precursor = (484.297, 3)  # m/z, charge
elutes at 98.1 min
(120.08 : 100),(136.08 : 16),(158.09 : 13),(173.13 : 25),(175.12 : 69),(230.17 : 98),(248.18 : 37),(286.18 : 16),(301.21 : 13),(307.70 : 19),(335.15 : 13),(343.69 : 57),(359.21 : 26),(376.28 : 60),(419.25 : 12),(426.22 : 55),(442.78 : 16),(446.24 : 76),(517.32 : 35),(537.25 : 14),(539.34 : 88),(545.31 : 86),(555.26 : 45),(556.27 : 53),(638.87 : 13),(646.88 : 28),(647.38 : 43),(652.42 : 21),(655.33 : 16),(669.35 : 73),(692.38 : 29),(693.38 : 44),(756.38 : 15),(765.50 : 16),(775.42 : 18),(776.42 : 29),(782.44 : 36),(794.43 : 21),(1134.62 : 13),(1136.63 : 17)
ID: (+229.16)-ANRDLIYK(+229.16)
Probability: 0.99
Modifications: a TMT 6/10/11-plex tag on the N-terminus and a TMT 6/10/11-plex tag on K8; Elemental formula: C60[13C]8H113N15[15N]2O17; Bonds covered: 6 of 7; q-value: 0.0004; Source protein: Catenin alpha-1 (CTNNA1, P35221); Protein's organism: Homo sapiens; Observed mass: 1449.869 Da; Stretches of unproven order: N2-R3
Peak annotations: 230.17 is tag ion, 539.34 is y2, 669.35 is b4-NH3, 376.28 is y1, 343.69 is b4(2+), 782.44 is b5-NH3, 652.42 is y3, 136.08 is imm(Y), 286.18 is b3(2+), 765.50 is y4, 301.21 is b1
Looks chimeric with: (+229.16)-ESVFTVEGGHR (3+, m/z 482.92): 175.12 is y1, 426.22 is y4, 446.24 is b2, 545.31 is b3, 555.26 is y5, 692.38 is b4

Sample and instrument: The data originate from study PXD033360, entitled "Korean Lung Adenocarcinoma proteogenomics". In terms of species, the sample is from Homo sapiens. Peptides were generated by digestion with trypsin. Spectra were recorded on Q Exactive using HCD fragmentation.